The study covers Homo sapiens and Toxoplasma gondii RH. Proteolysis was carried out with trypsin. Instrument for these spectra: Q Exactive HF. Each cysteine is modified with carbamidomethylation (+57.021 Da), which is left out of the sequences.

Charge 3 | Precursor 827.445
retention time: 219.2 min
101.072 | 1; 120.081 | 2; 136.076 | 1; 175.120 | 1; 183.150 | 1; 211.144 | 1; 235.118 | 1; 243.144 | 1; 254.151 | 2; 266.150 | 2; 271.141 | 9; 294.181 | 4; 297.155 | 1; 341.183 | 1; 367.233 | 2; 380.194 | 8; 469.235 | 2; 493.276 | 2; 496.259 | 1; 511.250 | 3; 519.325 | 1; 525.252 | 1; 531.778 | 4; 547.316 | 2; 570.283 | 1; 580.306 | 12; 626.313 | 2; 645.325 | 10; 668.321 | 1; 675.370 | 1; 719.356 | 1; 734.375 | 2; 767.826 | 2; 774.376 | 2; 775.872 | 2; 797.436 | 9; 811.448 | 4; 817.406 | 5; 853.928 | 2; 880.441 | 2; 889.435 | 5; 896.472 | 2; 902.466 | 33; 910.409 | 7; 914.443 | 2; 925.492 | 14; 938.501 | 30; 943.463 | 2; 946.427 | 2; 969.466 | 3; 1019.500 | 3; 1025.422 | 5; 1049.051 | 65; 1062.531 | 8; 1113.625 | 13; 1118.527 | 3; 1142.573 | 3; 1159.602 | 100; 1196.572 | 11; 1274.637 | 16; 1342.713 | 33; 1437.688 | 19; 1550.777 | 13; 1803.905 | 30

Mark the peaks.
ion	m/z
y1	175.120
y6	797.436
y7	925.492
y8++	531.778
y9	1159.602
y9++	580.306
y10	1274.637
y11	1437.688
y11++	719.356
y12	1550.777
y14++	853.928
y15	1803.905
y15++	902.466
y18++	1049.051
b3	271.141
y9-NH3	1142.573
a3	243.144
internal-LP-CO	183.150
internal-LP	211.144
internal-PH	235.118
internal-VPG	254.151
internal-PPV	294.181
internal-PGVI	367.233
internal-PGVIYD	645.325
Imm-Q	101.072
Imm-F	120.081
Imm-Y	136.076

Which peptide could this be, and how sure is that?
AAQLPPVPGVIYDPHQYQFLAR
Chance of being right: 99%